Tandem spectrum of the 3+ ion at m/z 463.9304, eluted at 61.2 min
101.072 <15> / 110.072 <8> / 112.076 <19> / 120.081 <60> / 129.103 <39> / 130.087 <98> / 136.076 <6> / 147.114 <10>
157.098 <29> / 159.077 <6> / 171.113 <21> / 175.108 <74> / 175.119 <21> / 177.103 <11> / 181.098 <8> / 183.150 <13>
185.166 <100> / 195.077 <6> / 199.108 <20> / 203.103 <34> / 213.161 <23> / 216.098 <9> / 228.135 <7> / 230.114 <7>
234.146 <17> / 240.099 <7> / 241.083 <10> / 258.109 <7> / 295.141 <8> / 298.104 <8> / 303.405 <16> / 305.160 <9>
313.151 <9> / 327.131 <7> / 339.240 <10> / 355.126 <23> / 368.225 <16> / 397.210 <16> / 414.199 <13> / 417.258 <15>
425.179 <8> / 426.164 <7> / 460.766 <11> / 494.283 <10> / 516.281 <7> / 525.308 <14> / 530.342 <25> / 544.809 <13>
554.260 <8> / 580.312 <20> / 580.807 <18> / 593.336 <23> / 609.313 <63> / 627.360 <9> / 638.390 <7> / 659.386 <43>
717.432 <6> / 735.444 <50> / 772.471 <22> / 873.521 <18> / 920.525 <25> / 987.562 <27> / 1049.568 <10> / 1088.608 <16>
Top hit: LVQEGGAPIKYSK
Confidence in the match: firm
Other contenders: none close
Modified residues: none
Monoisotopic mass: 1388.7664 Da
Precursor error: +2.2 ppm
Matched intensity: 43%
Bonds covered: 9 of 12
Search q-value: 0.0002
Observed mass: 1388.769 Da
Cleavage: one end was not made by the enzyme
Matched peaks: 147.114 (y1), 234.146 (y2), 397.210 (y3), 199.108 (y3++), 525.308 (y4), 638.390 (y5), 735.444 (y6), 368.225 (y6++), 920.525 (y9), 460.766 (y9++), 1049.568 (y10), 213.161 (b2), 129.103 (y1-H2O), 130.087 (y1-NH3), 717.432 (y6-H2O), 516.281 (y10-H2O++), 580.312 (y11-H2O++), 580.807 (y11-NH3++), 185.166 (a2), 339.240 (int PIK), 414.199 (int VQEG), 101.072 (imm Q), 136.076 (imm Y)

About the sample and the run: Source organism: Drosophila melanogaster. Proteins were cut into peptides with trypsin. Ions fragmented via HCD.